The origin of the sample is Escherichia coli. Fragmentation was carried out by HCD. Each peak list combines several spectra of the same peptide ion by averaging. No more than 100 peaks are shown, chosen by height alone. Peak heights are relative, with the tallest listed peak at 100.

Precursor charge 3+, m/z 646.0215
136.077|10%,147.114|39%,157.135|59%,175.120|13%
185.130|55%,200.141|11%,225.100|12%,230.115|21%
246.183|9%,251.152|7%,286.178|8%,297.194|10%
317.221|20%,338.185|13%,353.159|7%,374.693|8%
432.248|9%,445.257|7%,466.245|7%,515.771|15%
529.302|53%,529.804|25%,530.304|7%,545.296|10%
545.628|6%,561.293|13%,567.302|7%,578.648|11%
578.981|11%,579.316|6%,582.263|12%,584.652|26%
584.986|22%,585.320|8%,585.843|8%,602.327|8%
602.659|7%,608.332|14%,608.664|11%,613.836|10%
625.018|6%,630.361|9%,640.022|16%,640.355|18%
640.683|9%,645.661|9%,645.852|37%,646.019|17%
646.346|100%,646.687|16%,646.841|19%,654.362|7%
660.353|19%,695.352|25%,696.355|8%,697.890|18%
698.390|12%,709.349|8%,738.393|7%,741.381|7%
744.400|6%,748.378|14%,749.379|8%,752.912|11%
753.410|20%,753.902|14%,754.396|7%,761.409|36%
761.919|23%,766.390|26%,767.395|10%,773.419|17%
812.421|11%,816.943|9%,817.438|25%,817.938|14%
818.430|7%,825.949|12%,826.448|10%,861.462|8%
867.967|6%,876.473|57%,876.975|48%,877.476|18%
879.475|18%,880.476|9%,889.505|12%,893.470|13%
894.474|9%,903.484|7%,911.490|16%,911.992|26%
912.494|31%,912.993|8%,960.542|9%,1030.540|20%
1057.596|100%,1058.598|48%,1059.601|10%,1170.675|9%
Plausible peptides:
1) LATQQSHIPAKTVEDAVK: secure, 99%
Mods: none
Theoretical neutral mass: 1935.0425 Da
Matched intensity: 72%
Bond coverage: 14 of 17
Protein's organism: Escherichia coli
Residues the ladder does not order: S6-H7, T12-V13
Peaks accounted for: 147.114 (y1) | 157.135 (a2) | 185.130 (b2) | 200.141 (int AK) | 225.100 (int SH) | 230.115 (int TQ) | 246.183 (y2) | 251.152 (int HI) | 286.178 (b3) | 297.194 (int PAK) | 317.221 (y3) | 338.185 (int SHI) | 353.159 (int QSH) | 374.693 (b7-H2O 2+) | 432.248 (y4) | 445.257 (y8 2+) | 466.245 (int QSHI) | 515.771 (b10-NH3 2+) | 529.302 (y10 2+) | 529.804 (y10 2+ iso1) | 530.304 (y10 2+ iso2) | 561.293 (y5) | 584.652 (y16 3+) | 584.986 (y16 3+ iso1) | 585.320 (y16 3+ iso2) | 585.843 (y11 2+) | 608.332 (y17 3+) | 608.664 (y17 3+ iso1) | 640.022 (precursor-H2O 3+) | 640.355 (precursor-H2O 3+ iso1) | 640.683 (precursor-H2O 3+ iso2) | 646.019 (precursor 3+) | 697.890 (y13 2+) | 698.390 (y13 2+ iso1) | 738.393 (a7) | 748.378 (b7-H2O) | 749.379 (b7-H2O iso1) | 752.912 (b14 2+) | 753.410 (y14-NH3 2+) | 753.902 (y14-NH3 2+ iso1) | 754.396 (y14-NH3 2+ iso2) | 761.409 (y7) | 766.390 (b7) | 767.395 (b7 iso1) | 816.943 (y15-H2O 2+) | 817.438 (y15-NH3 2+) | 817.938 (y15-NH3 2+ iso1) | 818.430 (y15-NH3 2+ iso2) | 825.949 (y15 2+) | 826.448 (y15 2+ iso1) | 861.462 (b8-H2O) | 876.473 (y16 2+) | 876.975 (y16 2+ iso1) | 877.476 (y16 2+ iso2) | 879.475 (b8) | 880.476 (b8 iso1) | 889.505 (y8) | 903.484 (y17-NH3 2+) | 911.992 (y17 2+) | 912.494 (y17 2+ iso1) | 912.993 (y17 2+ iso2) | 960.542 (y9) | 1030.540 (b10-NH3) | 1057.596 (y10) | 1058.598 (y10 iso1) | 1059.601 (y10 iso2) | 1170.675 (y11)